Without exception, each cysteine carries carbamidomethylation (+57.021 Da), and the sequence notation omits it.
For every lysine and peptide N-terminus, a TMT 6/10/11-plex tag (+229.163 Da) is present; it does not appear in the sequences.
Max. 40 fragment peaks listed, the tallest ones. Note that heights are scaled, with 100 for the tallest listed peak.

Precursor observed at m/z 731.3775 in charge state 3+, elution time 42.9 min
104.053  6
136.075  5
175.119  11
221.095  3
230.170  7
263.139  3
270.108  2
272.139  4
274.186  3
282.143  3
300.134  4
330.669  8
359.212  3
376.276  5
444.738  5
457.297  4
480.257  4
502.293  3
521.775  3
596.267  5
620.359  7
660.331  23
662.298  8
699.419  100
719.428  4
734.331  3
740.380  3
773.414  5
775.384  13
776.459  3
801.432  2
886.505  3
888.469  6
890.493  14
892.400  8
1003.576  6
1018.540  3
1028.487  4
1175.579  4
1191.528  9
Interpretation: MGEDIIATDMLLPHNHR
Assignment confidence: very strong, 99%
Other contenders: -
Calculated mass: 2191.1081 Da
Precursor mass error: +1.2 ppm
Explained intensity: 31%
Bonds covered: 9 of 16
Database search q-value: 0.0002
Measured neutral mass: 2191.111 Da
Order not fixed by the main ion series: M1-D4, A7-D9, H14-H16
Peaks accounted for: immonium M at 104.05; y1 at 175.12; intact tag at 230.17; y4^2 at 282.14; y5^2 at 330.67; y5 at 660.33; b4 at 662.30; y6 at 773.41; b5 at 775.38; y7 at 886.51; b6 at 888.47; b9 at 1175.58

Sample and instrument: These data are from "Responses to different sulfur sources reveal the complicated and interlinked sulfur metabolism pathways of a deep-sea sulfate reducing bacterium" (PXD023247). organism=Oceanidesulfovibrio marinus. Conditions of this sample: run type: fraction series; strain: CS1; material: cells. For digestion, trypsin was used. MS2 spectra: HCD, acquired on Q Exactive Plus.